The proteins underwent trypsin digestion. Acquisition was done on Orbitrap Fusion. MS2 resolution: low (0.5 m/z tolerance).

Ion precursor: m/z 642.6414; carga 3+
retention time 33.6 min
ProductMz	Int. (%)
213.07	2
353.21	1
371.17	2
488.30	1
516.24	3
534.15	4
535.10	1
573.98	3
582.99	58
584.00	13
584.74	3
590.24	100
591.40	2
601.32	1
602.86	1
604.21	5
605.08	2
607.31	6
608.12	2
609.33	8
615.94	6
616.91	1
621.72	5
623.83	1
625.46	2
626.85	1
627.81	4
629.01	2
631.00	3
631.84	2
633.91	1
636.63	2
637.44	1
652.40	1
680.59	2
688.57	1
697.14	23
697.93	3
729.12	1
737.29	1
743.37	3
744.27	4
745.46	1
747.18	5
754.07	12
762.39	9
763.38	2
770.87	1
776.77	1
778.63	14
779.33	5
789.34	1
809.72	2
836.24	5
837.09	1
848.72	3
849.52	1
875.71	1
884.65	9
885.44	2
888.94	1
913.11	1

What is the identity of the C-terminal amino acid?
Residue: lysine (K).

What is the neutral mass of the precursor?
The expression (m/z − 1.00728) × 3 evaluates to 1924.902 Da.

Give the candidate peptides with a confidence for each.
TGPDYIDPMFHTFVTGK
Match confidence: 99%

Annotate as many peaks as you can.
- 582.99: y10++
- 697.14: y12++
- 778.63: y13++
- 836.24: y14++
- 884.65: y15++
- 590.24: y15+++
- 609.33: y16+++
- 371.17: b4+
- 762.39: b7+
- 516.24: b5-H2O+
- 744.27: b7-H2O+
- 745.46: b7-H2O+ isotope
- 763.38: b7+ isotope